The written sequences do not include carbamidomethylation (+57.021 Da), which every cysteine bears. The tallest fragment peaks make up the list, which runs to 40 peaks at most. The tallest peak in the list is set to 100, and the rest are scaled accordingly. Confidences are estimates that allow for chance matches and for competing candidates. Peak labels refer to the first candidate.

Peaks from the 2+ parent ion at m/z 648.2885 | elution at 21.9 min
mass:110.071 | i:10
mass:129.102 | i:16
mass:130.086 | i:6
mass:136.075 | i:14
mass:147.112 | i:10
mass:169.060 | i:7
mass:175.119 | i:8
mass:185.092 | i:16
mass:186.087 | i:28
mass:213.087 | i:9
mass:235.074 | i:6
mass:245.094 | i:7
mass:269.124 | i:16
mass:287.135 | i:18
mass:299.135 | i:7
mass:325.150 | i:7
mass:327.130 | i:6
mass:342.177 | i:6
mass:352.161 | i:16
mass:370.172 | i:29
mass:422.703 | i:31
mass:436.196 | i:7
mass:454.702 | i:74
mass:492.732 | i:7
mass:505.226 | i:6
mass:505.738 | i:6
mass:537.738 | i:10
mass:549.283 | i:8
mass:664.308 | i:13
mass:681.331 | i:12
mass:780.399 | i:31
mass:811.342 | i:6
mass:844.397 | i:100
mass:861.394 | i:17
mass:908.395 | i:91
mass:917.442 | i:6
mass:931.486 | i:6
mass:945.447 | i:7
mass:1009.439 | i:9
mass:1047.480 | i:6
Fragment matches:
169.060 → b2-NH3
175.119 → y1
186.087 → b2
245.094 → internal PM(+15.99)
269.124 → b3-H2O
287.135 → b3
370.172 → b4-H2O
422.703 → y7-CH4SO++
436.196 → y3
454.702 → y7++
505.226 → y8++
549.283 → y4
664.308 → y5
811.342 → y6
844.397 → y7-CH4SO
908.395 → y7
945.447 → y8-CH4SO
1009.439 → y8
Likeliest peptide: ANTTPM(+15.99)DIM(+15.99)NR
Estimated probability: 99%
Modifications: oxidation on M6 and oxidation on M9 | Formula: C50H86N16O20S2 | Monoisotopic mass: 1294.5646 Da | Mass error: -1.6 ppm | Share of listed intensity explained: 67% | Bond coverage: 8 of 10 | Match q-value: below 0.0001 | Order not shown by the fragments: A1-N2, M9-N10

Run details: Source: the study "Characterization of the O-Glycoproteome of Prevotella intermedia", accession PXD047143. The sample material stems from Prevotella intermedia ATCC 25611 = DSM 20706. Sample conditions: strain: ATCC 25611. Proteolysis: trypsin. Which instrument? Orbitrap Fusion Lumos.